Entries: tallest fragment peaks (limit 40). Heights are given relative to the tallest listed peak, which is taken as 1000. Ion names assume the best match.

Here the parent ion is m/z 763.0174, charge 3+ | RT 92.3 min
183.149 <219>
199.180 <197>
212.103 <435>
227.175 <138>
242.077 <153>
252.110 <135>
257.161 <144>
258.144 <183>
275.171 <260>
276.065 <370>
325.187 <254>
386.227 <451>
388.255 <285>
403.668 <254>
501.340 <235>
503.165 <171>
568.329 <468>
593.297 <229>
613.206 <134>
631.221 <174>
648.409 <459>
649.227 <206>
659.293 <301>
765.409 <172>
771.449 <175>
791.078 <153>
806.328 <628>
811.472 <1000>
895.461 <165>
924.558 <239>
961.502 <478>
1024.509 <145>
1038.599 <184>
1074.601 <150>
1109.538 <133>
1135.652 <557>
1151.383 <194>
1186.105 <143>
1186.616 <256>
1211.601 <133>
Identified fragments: y2 = 275.171; y3 = 388.255; y4 = 501.340; y5 = 648.409; y6 = 811.472; y7 = 924.558; y8 = 1038.599; y9 = 1135.652; y9^2 = 568.329; b2 = 276.065; b7 = 649.227; b12 = 1151.383; y2-H2O = 257.161; y2-NH3 = 258.144; b7-H2O = 631.221; internal-LI-CO = 199.180; internal-PN = 212.103; internal-LI = 227.175; internal-PNI = 325.187
Possible identities: {"DC[Carbamidomethyl]GSTGAGTDNDPNIYFLIQK at M+1": "fairly confident"}
PTMs: carbamidomethylation on C2
Order taken from the database: D1-C2, G3-A7, G8-D12, Q20-K21

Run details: This one is from Homo sapiens. The sample: strain: U2OS; treatment: hydroxyurea; time: 24 h; extract: His10-SUMO-2 conjugate purification (denaturing). Proteins were proteolysed with trypsin. Fragmentation type: HCD.